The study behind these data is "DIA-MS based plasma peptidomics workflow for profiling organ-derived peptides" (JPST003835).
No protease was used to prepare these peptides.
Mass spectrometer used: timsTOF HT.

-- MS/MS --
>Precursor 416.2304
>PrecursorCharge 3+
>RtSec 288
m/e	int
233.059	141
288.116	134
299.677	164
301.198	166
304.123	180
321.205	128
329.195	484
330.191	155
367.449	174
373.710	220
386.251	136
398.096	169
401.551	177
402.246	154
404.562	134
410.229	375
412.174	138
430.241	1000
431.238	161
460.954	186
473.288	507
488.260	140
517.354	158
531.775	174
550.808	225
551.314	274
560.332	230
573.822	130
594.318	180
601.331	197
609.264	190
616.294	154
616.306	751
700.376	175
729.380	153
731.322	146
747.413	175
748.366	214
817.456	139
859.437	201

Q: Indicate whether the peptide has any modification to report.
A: None to report.

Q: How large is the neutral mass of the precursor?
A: Applying (m/z − 1.00728) × 3 yields 1245.669 Da.

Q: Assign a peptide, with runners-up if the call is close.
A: RTATADDKKLQ
Confidence: 0.99

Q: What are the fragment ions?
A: 430.241 (b4) | 616.306 (b6) | 329.195 (b3) | 410.229 (precursor-H2O+++) | 551.314 (b10++ iso1) | 550.808 (b10++) | 373.710 (y6++) | 859.437 (b8) | 301.198 (a3) | 402.246 (a4) | 729.380 (y6-NH3) | 731.322 (b7) | 817.456 (y7)